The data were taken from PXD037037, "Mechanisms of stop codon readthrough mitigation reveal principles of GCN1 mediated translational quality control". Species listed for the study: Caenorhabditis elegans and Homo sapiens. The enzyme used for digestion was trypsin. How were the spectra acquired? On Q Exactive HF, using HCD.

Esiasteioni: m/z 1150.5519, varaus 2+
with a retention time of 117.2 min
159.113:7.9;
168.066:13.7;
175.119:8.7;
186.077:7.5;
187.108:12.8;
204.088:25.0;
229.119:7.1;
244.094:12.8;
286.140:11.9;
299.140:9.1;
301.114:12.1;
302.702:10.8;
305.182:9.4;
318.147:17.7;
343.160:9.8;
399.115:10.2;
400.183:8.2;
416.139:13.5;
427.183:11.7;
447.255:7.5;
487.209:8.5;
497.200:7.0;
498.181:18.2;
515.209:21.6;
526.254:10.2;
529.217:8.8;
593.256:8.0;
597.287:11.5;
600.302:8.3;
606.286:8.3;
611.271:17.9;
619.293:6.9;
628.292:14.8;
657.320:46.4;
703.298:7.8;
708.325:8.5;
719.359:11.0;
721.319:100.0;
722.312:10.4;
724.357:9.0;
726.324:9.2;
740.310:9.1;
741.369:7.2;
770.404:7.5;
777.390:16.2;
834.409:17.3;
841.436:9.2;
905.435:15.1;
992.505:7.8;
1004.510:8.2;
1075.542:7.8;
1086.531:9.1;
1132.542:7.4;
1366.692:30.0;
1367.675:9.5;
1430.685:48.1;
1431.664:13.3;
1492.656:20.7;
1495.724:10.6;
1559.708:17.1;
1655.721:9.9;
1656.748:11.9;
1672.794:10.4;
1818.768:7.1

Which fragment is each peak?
[(229.119, "b2"), (286.140, "int. EGV"), (301.114, "int. NEG"), (305.182, "y3"), (343.160, "b3"), (400.183, "int. NEGV"), (416.139, "int. DNEG"), (427.183, "int. PEEA"), (529.217, "b5"), (597.287, "int. PEEAVA"), (611.271, "b6-NH3"), (628.292, "b6"), (657.320, "y7-CH4SO"), (703.298, "y7-H2O"), (721.319, "y7"), (724.357, "b7-NH3"), (741.369, "b7"), (770.404, "y8-CH4SO"), (834.409, "y8"), (841.436, "y9-CH4SO"), (905.435, "y9"), (1004.510, "y10"), (1075.542, "y11"), (1430.685, "y14"), (1495.724, "y15-CH4SO"), (1559.708, "y15"), (1672.794, "y16")]

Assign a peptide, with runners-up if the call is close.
{"IDNEGVIEPEEAVALPM[Oxidation]GDSAK": "99%"}